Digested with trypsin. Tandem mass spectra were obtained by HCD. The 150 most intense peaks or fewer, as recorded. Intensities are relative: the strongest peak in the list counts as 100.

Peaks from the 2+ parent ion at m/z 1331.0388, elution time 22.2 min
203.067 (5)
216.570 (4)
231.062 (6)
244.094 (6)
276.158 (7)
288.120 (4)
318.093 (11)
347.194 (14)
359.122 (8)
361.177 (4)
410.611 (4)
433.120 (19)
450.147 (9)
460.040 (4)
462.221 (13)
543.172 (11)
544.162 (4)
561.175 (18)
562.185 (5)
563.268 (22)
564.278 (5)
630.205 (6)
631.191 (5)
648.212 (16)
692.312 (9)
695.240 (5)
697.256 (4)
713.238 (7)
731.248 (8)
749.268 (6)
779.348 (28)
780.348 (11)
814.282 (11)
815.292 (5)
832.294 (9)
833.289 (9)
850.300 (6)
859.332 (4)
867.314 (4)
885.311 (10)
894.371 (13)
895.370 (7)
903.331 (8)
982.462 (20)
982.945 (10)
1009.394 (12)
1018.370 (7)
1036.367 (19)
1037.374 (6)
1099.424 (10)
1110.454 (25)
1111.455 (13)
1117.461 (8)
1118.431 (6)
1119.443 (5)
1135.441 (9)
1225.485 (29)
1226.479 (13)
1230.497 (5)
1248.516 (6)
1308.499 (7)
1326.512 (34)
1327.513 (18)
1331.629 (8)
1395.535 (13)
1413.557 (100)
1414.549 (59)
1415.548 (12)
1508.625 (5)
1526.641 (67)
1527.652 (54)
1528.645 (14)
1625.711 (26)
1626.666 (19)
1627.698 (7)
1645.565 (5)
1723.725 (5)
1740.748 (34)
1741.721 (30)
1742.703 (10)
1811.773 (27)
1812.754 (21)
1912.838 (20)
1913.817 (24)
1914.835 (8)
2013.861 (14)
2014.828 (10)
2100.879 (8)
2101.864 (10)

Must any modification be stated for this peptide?
None.

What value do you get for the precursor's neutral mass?
(m/z − 1.00728) × 2 = 2660.063 Da.

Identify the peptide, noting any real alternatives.
SDDDQSTTADVLSTDTDDSETDAEK
How sure: 99%

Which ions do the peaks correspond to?
203.067: b2
231.062: int DD
244.094: int DQ
276.158: y2
288.120: int TAD
318.093: b3
347.194: y3
359.122: int DDQ
433.120: b4
462.221: y4
543.172: b5-H2O
544.162: b5-NH3
561.175: b5
563.268: y5
630.205: b6-H2O
631.191: b6-NH3
648.212: b6
692.312: y6
731.248: b7-H2O
749.268: b7
779.348: y7
780.348: y7 isotope
832.294: b8-H2O
833.289: b8-NH3
850.300: b8
894.371: y8
895.370: y8 isotope
903.331: b9-H2O
1009.394: y9
1018.370: b10-H2O
1036.367: b10
1037.374: b10 isotope
1110.454: y10
1111.455: y10 isotope
1118.431: b11-NH3
1119.443: b11-NH3 isotope
1135.441: b11
1225.485: y11
1226.479: y11 isotope
1230.497: b12-H2O
1248.516: b12
1308.499: y12-H2O
1326.512: y12
1327.513: y12 isotope
1395.535: y13-H2O
1413.557: y13
1414.549: y13 isotope
1415.548: y13 2nd isotope
1508.625: y14-H2O
1526.641: y14
1527.652: y14 isotope
1528.645: y14 2nd isotope
1625.711: y15
1723.725: y16-NH3
1740.748: y16
1811.773: y17
1912.838: y18
2013.861: y19
2100.879: y20

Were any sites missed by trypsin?
Zero missed sites.

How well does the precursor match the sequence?
Theoretical m/z = 1331.0363, thus error = +1.9 ppm.

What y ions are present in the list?
y2, y3, y4, y5, y6, y7, y8, y9, y10, y11, y12, y13, y14, y15, y16, y17, y18, y19 and y20.